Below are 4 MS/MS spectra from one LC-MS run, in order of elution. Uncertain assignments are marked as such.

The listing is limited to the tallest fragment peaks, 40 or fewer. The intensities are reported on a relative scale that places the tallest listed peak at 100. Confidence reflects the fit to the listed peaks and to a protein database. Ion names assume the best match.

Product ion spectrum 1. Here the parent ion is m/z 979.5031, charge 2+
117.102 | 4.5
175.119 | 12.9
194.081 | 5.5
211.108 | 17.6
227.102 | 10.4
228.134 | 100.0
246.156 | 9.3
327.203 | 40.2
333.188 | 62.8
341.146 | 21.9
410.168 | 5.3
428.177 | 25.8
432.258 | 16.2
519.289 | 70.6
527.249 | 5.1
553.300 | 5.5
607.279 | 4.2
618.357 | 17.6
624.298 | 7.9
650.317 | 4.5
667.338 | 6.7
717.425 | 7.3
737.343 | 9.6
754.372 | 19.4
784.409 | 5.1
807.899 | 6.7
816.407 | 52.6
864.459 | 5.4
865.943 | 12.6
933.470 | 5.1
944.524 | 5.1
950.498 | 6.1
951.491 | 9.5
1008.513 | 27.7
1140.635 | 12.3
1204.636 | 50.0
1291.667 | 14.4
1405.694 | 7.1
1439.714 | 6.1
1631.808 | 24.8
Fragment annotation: 175.119 is y1, 211.108 is b2-NH3, 227.102 is int. PE, 228.134 is b2, 246.156 is y2, 327.203 is b3, 333.188 is y3, 341.146 is int. PEN, 428.177 is int. PENS, 432.258 is y4, 519.289 is y5, 553.300 is b5, 618.357 is y6, 624.298 is int. PENSPV, 650.317 is b6-NH3, 667.338 is b6, 717.425 is y7, 737.343 is b7-NH3, 754.372 is b7, 784.409 is y16-CH4SO 2+, 807.899 is y16-NH3 2+, 816.407 is y16 2+, 864.459 is y8, 865.943 is y17 2+, 933.470 is b9-NH3, 950.498 is b9, 951.491 is y9, 1008.513 is y10, 1140.635 is y12-CH4SO, 1204.636 is y12, 1291.667 is y13, 1439.714 is b14, 1631.808 is y16
Plausible peptides: {"VQVPENSPVGSM(ox)VVSVSAR": "secure"}

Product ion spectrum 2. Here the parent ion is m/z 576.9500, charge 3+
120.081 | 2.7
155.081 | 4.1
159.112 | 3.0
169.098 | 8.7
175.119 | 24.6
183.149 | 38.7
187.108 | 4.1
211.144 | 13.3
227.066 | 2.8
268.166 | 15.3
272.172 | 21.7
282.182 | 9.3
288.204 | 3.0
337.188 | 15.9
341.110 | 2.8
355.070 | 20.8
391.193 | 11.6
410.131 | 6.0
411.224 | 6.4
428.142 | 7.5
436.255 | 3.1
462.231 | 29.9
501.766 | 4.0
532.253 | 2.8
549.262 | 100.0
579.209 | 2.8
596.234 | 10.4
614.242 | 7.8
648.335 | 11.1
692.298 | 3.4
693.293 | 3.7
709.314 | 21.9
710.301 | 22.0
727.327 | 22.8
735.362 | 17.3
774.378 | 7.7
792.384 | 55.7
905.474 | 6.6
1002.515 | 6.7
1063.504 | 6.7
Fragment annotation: 159.112 is int. SV-CO, 169.098 is int. PA, 175.119 is y1, 183.149 is int. LP-CO, 187.108 is int. SV, 211.144 is int. LP, 227.066 is b2-H2O, 268.166 is int. PIG, 282.182 is int. PAL, 341.110 is b3-H2O, 391.193 is y3, 428.142 is b4-H2O, 462.231 is y4, 501.766 is y10 2+, 549.262 is y5, 596.234 is b6-H2O, 614.242 is b6, 648.335 is y6, 709.314 is b7-H2O, 710.301 is b7-NH3, 727.327 is b7, 735.362 is y7, 774.378 is y8-H2O, 792.384 is y8, 905.474 is y9, 1002.515 is y10, 1063.504 is b11-H2O
Plausible peptides: {"EN(deam)NSPALPIGSVSATDR": "favoured", "ENN(deam)SPALPIGSVSATDR": "outside chance"}
The doubt is over which residue is modified.

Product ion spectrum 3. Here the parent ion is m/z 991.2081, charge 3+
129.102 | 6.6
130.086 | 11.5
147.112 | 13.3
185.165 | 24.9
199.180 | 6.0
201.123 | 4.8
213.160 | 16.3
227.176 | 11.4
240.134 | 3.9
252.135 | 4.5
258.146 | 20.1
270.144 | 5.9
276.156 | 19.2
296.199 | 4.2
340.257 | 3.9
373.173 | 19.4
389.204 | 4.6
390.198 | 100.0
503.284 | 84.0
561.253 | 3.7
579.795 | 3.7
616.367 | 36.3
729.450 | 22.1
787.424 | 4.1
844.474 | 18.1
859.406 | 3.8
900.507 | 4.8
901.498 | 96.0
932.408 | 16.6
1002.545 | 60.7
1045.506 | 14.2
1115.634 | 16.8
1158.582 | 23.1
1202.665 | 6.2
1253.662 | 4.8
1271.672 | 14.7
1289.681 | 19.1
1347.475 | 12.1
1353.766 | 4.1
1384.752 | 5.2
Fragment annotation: 129.102 is y1-H2O, 130.086 is y1-NH3, 147.112 is y1, 185.165 is int. IV-CO, 199.180 is int. IL-CO, 201.123 is int. LS, 213.160 is int. IV, 227.176 is int. IL, 258.146 is y2-H2O, 276.156 is y2, 340.257 is int. ILL, 373.173 is y3-NH3, 389.204 is int. SSLT, 390.198 is y3, 503.284 is y4, 616.367 is y5, 729.450 is y6, 844.474 is y7, 901.498 is y8, 1002.545 is y9, 1115.634 is y10, 1202.665 is y11, 1271.672 is y12-H2O, 1289.681 is y12, 1384.752 is y13-H2O
Plausible peptides: {"GTRIVSDQNMQILLLSSLTGDLLLNEK": "probable"}

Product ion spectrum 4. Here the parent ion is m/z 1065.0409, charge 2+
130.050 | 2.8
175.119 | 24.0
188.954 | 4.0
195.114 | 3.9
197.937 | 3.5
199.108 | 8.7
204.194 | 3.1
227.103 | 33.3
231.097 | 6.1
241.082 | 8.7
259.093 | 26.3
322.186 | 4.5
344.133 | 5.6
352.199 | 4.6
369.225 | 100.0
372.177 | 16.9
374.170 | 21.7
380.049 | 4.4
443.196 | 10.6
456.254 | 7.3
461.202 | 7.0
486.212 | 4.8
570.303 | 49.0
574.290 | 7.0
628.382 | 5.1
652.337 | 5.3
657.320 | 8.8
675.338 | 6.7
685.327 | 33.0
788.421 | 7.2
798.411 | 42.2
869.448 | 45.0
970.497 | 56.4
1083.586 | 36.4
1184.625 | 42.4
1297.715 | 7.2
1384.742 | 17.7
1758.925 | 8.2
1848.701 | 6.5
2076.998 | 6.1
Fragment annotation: 175.119 is y1, 195.114 is int. PP, 199.108 is int. PE-CO, 227.103 is int. PE, 231.097 is a2, 241.082 is b2-H2O, 259.093 is b2, 352.199 is y3-NH3, 369.225 is y3, 372.177 is b3, 374.170 is int. PEF, 456.254 is y4, 461.202 is int. PEFS, 570.303 is y6, 574.290 is int. PEFSL, 675.338 is int. PEFSLT, 685.327 is y7, 798.411 is y8, 869.448 is y9, 970.497 is y10, 1083.586 is y11, 1184.625 is y12, 1297.715 is y13, 1384.742 is y14
Plausible peptides: {"EEIPEFSLTLTALDGGSPPR": "secure"}

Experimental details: Organism of origin: Homo sapiens. The digesting enzyme was trypsin. Ions fragmented via HCD.